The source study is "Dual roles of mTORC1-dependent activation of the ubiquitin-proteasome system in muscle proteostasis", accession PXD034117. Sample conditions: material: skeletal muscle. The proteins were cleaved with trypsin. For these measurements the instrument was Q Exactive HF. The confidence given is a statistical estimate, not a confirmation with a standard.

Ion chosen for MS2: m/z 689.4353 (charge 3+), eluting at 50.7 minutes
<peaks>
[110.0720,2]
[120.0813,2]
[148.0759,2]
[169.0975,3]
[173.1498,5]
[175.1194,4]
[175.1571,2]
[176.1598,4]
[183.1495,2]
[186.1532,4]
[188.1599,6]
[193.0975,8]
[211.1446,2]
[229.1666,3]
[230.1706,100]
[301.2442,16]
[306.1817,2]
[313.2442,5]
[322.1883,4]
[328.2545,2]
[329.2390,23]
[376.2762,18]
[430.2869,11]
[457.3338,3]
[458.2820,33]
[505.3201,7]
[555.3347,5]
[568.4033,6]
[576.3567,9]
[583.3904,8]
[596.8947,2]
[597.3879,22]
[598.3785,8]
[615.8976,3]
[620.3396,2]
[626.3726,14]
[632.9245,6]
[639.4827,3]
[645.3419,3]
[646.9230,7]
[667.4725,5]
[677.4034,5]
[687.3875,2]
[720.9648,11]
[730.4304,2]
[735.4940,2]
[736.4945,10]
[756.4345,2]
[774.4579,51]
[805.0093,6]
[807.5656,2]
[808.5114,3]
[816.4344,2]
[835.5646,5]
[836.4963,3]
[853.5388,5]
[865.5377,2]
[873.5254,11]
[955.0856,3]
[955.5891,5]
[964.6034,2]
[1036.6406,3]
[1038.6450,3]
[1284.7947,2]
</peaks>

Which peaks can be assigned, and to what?
y1 +K[+229.1629] = 376.2762, y2 +E = 505.3201, y3 +A = 576.3567, y4 +T = 677.4034, y5 +P = 774.4579, y6 +V = 873.5254, y7^2 +K[+229.1629] = 615.8976, y9^2 +PL = 720.9648, y11^2 +PA = 805.0093, b1 +[+229.1629]-V = 329.2390, b2 +E = 458.2820, b3 +P = 555.3347, b4 +A = 626.3726, b7^2 +PLK[+229.1629] = 597.3879, b8^2 +V = 646.9230, a1 = 301.2442, a2 = 430.2869, a4 = 598.3785, internal PA = 169.0975, internal PL-CO = 183.1495, internal PL = 211.1446, internal K[+229.1629]V = 457.3338, internal PLK[+229.1629] = 568.4033, internal PLK[+229.1629]V = 667.4725, internal PAPLK[+229.1629] = 736.4945, internal PAPLK[+229.1629]V = 835.5646, tag ion = 230.1706

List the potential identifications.
[+229.1629]-VEPAPLK[+229.1629]VPTAEK[+229.1629]
ID confidence: 99%

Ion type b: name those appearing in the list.
b1, b2, b3, b4, b7 and b8.

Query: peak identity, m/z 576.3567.
At m/z 576.3567 the ion is y3, which denotes the last 3 residues (AEK), charge 1+.

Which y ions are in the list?
y1, y2, y3, y4, y5, y6, y7, y9 and y11.

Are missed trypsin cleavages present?
1 in total, after K7.